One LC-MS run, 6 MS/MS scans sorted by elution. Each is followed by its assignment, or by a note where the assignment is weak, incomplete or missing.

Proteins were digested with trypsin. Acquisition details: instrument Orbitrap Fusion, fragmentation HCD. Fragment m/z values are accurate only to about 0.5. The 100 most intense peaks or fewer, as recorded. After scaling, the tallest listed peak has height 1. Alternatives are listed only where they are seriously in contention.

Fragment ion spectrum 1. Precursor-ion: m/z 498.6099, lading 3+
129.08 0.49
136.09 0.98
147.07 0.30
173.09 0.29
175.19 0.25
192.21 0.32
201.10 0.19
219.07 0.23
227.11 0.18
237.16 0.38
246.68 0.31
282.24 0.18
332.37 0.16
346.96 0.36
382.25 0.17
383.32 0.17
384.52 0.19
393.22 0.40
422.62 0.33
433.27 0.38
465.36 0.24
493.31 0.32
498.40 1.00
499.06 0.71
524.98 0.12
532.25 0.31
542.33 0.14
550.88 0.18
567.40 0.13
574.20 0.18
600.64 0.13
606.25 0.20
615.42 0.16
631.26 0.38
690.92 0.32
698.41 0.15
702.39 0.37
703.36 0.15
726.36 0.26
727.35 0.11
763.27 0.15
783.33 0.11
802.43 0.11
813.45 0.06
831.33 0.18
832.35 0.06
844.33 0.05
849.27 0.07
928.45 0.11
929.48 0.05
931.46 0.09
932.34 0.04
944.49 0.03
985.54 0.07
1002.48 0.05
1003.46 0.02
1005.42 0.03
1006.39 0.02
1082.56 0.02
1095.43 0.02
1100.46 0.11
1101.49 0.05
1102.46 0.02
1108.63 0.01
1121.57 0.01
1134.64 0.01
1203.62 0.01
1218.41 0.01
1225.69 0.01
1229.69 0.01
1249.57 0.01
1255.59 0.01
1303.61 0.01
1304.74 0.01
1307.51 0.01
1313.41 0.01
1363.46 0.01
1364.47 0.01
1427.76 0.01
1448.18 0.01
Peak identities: 147.07 y1 +K, 802.43 y8, 931.46 y9 +E, 1002.48 y10 +A, 393.22 b3 +RVH, 246.68 b4++ +V, 282.24 b5++ +A, 346.96 b6++ +E, 763.27 b7 +A, 382.25 b7++, 1005.42 b9 +LE, 1134.64 b10 +E, 201.10 y2-NH3, 985.54 y10-NH3, 542.33 y11-H2O++, 129.08 a1 or y1-H2O, 932.34 y9 isotope, 1003.46 y10 isotope
Candidate: RVHVAEALEEAAAK (prob. 55%)

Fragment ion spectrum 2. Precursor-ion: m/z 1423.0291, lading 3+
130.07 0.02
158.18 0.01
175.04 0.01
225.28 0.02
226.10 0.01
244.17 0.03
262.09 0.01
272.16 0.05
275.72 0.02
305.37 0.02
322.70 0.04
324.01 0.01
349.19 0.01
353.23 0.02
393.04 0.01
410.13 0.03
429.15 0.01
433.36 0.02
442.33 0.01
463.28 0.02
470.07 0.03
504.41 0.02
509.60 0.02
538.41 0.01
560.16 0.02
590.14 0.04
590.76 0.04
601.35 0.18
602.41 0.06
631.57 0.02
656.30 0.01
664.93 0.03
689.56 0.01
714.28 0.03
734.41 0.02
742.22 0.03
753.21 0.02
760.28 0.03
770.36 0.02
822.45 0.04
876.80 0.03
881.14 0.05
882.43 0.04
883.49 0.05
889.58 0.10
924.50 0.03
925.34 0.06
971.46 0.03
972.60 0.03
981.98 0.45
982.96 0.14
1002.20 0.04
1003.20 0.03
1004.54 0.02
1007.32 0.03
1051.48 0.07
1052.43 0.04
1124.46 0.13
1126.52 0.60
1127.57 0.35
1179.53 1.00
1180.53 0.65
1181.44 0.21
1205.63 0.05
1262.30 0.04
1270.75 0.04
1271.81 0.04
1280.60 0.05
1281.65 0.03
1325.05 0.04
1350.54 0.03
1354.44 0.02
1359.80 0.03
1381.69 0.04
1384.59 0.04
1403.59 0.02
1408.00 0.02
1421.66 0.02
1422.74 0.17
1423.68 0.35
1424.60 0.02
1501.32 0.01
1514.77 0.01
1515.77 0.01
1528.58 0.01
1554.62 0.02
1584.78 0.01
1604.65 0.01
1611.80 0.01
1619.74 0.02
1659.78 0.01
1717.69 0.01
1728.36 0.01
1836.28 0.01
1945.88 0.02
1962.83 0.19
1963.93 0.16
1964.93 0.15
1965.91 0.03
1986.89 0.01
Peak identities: none
Candidate: unassigned

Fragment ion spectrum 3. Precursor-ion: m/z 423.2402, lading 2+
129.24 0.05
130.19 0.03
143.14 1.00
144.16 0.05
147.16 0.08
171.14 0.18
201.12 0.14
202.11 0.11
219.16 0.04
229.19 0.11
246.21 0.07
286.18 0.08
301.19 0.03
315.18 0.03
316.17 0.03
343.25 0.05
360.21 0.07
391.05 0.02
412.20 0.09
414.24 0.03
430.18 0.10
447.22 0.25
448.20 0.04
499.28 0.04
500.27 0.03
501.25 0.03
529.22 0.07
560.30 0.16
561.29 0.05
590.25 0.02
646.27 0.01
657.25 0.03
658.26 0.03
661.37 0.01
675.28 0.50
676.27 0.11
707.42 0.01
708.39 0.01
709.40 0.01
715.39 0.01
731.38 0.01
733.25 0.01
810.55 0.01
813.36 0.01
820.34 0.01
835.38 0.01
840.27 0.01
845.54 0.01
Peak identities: 147.16 y1 +K, 246.21 y2 +V, 360.21 y3 +N, 447.22 y4 +S, 560.30 y5 +I, 675.28 y6 +D, 171.14 b2 +GL, 286.18 b3 +D, 129.24 y1-H2O, 229.19 y2-NH3, 343.25 y3-NH3, 430.18 y4-NH3, 143.14 a2, 414.24 prec-H2O++, 448.20 y4 isotope, 561.29 y5 isotope, 676.27 y6 isotope
Candidate: GLDISNVK (prob. 95%)
Elemental formula: C36H64N10O13; Cleavages seen: 6 of 7; Residues whose order the peaks leave open: G1-L2

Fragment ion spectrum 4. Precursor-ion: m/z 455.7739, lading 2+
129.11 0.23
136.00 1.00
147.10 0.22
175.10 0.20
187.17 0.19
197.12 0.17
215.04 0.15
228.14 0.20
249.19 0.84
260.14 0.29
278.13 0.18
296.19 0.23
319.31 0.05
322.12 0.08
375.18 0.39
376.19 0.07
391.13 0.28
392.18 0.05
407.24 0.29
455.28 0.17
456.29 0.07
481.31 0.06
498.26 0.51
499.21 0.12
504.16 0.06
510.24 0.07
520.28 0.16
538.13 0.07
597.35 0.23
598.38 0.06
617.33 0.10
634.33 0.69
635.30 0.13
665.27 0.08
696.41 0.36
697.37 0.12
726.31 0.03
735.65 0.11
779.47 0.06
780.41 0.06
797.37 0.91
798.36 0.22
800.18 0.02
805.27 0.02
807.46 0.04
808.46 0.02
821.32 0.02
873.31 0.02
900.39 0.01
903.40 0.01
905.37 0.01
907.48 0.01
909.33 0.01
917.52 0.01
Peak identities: 147.10 y1 +K, 260.14 y2 +L, 407.24 y3 +F, 520.28 y4 +L, 634.33 y5 +N, 797.37 y6 +Y, 391.13 b3 +LYN, 504.16 b4 +L, 129.11 y1-H2O, 617.33 y5-NH3, 779.47 y6-H2O, 780.41 y6-NH3, 249.19 a2, 136.00 immonium Y, 392.18 b3 isotope, 635.30 y5 isotope, 798.36 y6 isotope
Candidate: LYNLFLK (prob. 98%)
Elemental formula: C46H71N9O10; Cleavages seen: 6 of 6; Residues whose order the peaks leave open: none

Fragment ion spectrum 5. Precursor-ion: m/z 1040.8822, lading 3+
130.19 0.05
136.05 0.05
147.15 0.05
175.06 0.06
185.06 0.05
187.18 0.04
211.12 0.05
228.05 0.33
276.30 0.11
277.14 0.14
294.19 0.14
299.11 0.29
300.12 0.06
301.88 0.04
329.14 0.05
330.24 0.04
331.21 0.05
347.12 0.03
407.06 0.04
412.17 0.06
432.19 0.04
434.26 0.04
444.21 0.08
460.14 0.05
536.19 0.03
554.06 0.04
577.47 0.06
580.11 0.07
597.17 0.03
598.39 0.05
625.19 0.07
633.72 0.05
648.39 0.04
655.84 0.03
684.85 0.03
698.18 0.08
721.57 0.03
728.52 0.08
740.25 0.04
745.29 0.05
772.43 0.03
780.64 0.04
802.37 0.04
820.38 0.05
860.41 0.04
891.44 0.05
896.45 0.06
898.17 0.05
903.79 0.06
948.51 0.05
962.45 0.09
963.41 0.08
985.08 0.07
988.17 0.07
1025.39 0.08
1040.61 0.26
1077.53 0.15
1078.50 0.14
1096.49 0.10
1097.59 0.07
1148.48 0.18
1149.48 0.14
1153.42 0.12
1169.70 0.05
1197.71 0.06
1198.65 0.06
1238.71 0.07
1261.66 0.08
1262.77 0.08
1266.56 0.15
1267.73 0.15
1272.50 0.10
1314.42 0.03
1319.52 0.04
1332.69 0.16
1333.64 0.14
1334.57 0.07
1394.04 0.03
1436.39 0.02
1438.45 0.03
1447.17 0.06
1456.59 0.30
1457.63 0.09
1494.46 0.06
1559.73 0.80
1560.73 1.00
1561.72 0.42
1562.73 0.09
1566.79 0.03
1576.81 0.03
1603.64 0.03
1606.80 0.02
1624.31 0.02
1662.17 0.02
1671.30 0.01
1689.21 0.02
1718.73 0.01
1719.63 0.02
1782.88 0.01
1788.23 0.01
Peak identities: none
Candidate: no reliable match

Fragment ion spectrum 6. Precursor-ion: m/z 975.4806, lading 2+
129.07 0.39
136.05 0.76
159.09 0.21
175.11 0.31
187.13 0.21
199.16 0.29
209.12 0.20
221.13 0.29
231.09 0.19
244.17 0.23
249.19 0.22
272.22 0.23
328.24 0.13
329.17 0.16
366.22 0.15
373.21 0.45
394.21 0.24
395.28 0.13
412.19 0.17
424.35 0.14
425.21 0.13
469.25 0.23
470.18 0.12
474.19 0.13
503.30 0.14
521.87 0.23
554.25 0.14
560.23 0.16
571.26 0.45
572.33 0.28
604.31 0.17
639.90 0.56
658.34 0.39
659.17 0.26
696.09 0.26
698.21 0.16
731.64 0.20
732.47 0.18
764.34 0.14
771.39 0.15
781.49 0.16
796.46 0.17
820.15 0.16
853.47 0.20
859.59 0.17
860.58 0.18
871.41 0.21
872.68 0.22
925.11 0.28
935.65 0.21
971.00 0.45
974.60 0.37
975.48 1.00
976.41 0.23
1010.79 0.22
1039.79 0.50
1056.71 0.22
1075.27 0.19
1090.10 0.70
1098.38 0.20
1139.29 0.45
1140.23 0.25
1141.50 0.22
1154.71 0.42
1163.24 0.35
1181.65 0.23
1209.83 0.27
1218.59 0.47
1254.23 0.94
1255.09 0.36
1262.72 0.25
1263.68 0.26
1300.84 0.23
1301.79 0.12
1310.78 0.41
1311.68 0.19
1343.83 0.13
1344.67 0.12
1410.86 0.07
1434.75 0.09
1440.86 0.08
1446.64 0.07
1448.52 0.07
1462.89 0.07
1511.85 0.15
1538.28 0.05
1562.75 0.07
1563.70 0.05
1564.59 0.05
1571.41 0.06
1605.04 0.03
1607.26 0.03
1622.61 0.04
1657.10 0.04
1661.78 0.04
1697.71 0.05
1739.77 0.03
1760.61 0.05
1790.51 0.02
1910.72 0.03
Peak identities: none
Candidate: unknown